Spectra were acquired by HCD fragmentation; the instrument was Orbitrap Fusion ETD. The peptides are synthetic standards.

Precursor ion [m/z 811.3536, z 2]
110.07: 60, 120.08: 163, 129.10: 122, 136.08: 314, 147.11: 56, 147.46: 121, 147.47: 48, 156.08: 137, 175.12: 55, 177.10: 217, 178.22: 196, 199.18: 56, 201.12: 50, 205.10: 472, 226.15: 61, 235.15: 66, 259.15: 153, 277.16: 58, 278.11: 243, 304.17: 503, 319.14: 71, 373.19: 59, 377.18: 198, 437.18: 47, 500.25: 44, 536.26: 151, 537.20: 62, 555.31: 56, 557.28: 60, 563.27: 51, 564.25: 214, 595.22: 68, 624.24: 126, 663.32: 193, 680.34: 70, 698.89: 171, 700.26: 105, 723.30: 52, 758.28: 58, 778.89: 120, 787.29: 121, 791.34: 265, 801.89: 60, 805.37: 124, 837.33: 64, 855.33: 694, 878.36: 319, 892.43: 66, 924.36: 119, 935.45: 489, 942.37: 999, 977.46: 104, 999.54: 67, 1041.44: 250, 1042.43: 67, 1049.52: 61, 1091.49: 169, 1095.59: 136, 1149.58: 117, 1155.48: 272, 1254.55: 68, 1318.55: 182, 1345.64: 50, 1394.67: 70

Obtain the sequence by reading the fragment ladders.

Converting the precursor at m/z 811.3536 (2+) to neutral mass gives 1620.693 Da.

From the C-terminus, the y series, with water plus one proton (19.018) as its origin:
y1 156.08: +137.06 = H
y2 319.14: +163.06 = Y
y4 595.22: +276.08 = perhaps E + M(+15.99) (order unknown)
y5 758.28: +163.06 = Y
y6 855.33: +97.05 = P
y7 942.37: +87.04 = S
y8 1041.44: +99.07 = V
y9 1155.48: +114.04 = N
y10 1318.55: +163.07 = Y
From the last y ion up to MH+: 303.15 = perhaps F + R, or M(+15.99) + R (order unknown)

The b series is read from the N-terminus and starts from a proton (1.007):
b2 205.10: +204.09 = perhaps F + G (order unknown)
b3 304.17: +99.07 = V
b(n) 680.34: +376.17 = an open gap

Together the steps give [gap 204.09]VYNVSPY[gap 276.08]YH, with each open stretch written as its mass.

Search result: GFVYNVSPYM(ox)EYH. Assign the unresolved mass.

The gap of 204.09 is GF, calculated 204.090.
The gap of 276.08 is M(ox)E, calculated 276.078.
Its calculated mass is 1620.692 Da, and the precursor gives 1620.693.

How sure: 99%
Peak annotations: Imm-H = 110.07, Imm-F = 120.08, Imm-Y = 136.08, y1 = 156.08, a2 = 177.10, b2 = 205.10, int. YN = 278.11, b3 = 304.17, y2 = 319.14, int. VYN = 377.18, int. PYM(ox)E = 537.20, b5-NH3 = 564.25, y4 = 595.22, b6-NH3 = 663.32, b6 = 680.34, int. PYM(ox)EY = 700.26, y5 = 758.28, y6-CH4SO = 791.34, y6-H2O = 837.33, y6 = 855.33, y7-CH4SO = 878.36, y7-H2O = 924.36, y7 = 942.37, y8 = 1041.44, y8+i = 1042.43, y9-CH4SO = 1091.49, y9 = 1155.48, y10-CH4SO = 1254.55, y10 = 1318.55